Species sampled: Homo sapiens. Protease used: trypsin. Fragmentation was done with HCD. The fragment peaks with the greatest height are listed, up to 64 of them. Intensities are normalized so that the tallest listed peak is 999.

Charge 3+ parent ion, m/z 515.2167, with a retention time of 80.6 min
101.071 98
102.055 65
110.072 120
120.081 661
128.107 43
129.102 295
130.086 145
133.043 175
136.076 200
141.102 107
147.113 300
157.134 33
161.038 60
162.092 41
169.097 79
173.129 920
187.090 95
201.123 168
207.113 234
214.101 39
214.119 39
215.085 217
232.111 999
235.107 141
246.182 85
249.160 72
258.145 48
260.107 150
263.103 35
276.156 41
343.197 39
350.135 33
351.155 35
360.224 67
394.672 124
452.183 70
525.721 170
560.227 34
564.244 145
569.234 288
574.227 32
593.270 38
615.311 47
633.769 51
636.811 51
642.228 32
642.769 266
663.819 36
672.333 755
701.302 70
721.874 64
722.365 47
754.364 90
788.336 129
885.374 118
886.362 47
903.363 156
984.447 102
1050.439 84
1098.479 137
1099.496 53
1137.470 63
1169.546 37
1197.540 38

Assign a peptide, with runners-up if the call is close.
C[+57.0215]VFSFDSHC[+57.0215]QEK
Reliability: very high
Other contenders: none

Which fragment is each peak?
immonium Q	101.07
immonium E	102.06
immonium H	110.07
immonium F	120.08
y1-H2O+	129.10
y1-NH3+	130.09
a1+	133.04
y1+	147.11
FS-CO internal	207.11
a2+	232.11
FS internal	235.11
y2-H2O+	258.15
b2+	260.11
FD internal	263.10
y2+	276.16
SFD internal	350.14
y5++	351.16
y6++	394.67
y7++	452.18
y8++	525.72
y9-H2O++	560.23
y4+	564.24
y9++	569.23
y10-H2O++	633.77
y10++	642.77
y5+	701.30
y6+	788.34
y7+	903.36
y8+	1050.44
y9+	1137.47

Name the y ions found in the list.
y1, y2, y4, y5, y6, y7, y8, y9 and y10.

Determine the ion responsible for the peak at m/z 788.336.
The peak at m/z 788.336 comes from y6+, that is, the last 6 residues (SHCQEK), charge 1+.